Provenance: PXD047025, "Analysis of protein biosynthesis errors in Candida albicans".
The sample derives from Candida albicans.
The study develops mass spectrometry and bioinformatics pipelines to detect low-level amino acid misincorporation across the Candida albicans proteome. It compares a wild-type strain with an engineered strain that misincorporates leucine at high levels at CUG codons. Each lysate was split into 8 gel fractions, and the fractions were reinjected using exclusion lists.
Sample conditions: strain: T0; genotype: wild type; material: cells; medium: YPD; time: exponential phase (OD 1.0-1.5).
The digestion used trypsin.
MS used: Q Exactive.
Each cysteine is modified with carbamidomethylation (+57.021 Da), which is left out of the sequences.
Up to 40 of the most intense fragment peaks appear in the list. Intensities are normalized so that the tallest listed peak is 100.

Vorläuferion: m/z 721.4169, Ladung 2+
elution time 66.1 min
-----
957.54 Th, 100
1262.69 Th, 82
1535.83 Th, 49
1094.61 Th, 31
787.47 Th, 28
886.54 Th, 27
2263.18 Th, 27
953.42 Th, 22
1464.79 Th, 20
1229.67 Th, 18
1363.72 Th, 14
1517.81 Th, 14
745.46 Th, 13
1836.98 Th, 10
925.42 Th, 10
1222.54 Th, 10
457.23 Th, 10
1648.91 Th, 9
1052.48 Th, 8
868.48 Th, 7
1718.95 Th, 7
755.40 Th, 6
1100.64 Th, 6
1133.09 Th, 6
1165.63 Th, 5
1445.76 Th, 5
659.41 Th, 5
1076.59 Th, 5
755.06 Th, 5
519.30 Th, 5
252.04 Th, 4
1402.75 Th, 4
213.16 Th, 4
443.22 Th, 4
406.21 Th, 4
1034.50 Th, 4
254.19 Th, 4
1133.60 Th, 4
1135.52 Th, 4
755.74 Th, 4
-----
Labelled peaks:
y9 787.47
y10 886.54
y13 1229.67
b4 457.23
y12 1100.64
y7 659.41
b2 213.16
Interpretation: VIEDVVGASIAGALK, 90%
Calculated mass: 1440.8188 Da
Precursor mass error: +0.3 ppm
Intensity explained: 16%
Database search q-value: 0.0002
From protein: Glycerol-3-phosphate dehydrogenase [NAD(+)] 2 (GPD2, Q59W33)
Location: 208-222
Species: Candida albicans
Neutral mass: 1440.819 Da